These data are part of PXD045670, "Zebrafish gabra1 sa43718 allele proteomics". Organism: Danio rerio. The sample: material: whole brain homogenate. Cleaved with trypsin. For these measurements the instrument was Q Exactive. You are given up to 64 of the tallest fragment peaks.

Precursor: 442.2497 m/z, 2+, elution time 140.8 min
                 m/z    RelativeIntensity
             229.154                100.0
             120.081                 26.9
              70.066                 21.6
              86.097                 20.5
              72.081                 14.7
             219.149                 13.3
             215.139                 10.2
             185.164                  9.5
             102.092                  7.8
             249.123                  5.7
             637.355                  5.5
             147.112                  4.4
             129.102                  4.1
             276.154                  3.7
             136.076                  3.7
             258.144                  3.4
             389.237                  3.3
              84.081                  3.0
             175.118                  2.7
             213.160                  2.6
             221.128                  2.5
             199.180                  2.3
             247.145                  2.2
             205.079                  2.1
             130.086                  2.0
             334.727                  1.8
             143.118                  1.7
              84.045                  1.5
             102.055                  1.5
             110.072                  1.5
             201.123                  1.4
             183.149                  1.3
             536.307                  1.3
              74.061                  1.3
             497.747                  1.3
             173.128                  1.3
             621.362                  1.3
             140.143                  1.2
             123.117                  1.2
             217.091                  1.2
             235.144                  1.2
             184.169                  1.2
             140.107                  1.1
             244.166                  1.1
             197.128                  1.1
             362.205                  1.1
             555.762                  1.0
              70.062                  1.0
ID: FVTFIEK [0.99]
PTMs: none
Chemical formula: C44H66N8O11
Intensity explained: 37%
Backbone bonds with an ion: 5 of 6
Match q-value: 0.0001
Protein: Uncharacterized protein LOC321113 (neff1, Q7SZP4)
Residues: 107-113
Species: Danio rerio
Stretches of unproven order: F1-V2
Peak annotations: 72.081 [Imm-V] | 74.061 [Imm-T] | 84.045 [Imm-E-H2O] | 84.081 [Imm-K-NH3] | 86.097 [Imm-L/I] | 102.055 [Imm-E] | 120.081 [Imm-F] | 129.102 [y1-H2O] | 130.086 [y1-NH3] | 147.112 [y1] | 219.149 [a2] | 247.145 [b2] | 258.144 [y2-H2O] | 276.154 [y2] | 362.205 [int(TFI)] | 389.237 [y3] | 536.307 [y4] | 637.355 [y5]